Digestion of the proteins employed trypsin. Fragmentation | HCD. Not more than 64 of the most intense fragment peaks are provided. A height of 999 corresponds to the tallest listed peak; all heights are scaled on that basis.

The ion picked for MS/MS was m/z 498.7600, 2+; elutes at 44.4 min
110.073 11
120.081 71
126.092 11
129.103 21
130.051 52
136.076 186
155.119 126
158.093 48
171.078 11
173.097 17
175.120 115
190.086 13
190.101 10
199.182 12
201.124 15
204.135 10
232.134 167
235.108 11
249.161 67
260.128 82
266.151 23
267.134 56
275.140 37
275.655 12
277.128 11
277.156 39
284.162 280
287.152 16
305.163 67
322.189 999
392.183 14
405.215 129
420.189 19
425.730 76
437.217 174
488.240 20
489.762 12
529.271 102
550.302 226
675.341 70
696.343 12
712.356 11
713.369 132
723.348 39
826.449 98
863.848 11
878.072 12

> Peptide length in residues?
It has 7 residues.

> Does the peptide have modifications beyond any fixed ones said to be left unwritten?
Affirmative: acetylation on the N-terminus.

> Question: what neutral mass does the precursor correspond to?
By the relation M = (m/z − 1.00728) × 2, M is 995.505 Da.

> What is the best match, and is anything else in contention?
  (ac)-QLYIDFR: 0.90

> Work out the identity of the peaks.
120.081,F immonium
136.076,Y immonium
158.093,y1-NH3
171.078,b1
175.120,y1
249.161,internal LY-CO
266.151,b2-H2O
267.134,b2-NH3
275.655,y4^2
277.156,internal LY
284.162,b2
305.163,y2-NH3
322.189,y2
392.183,internal YID
405.215,y6-NH3^2
420.189,y3-NH3
437.217,y3
489.762,parent-H2O^2
550.302,y4
675.341,b5
696.343,y5-NH3
713.369,y5
826.449,y6

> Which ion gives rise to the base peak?
Ion y2 is the peak at m/z 322.189: the last 2 residues (FR), charge 1+.

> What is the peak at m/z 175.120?
m/z 175.120 represents y1, namely the last residue (R), charge 1+.

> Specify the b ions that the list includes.
b1, b2 and b5.

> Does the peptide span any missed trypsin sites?
Count: 0.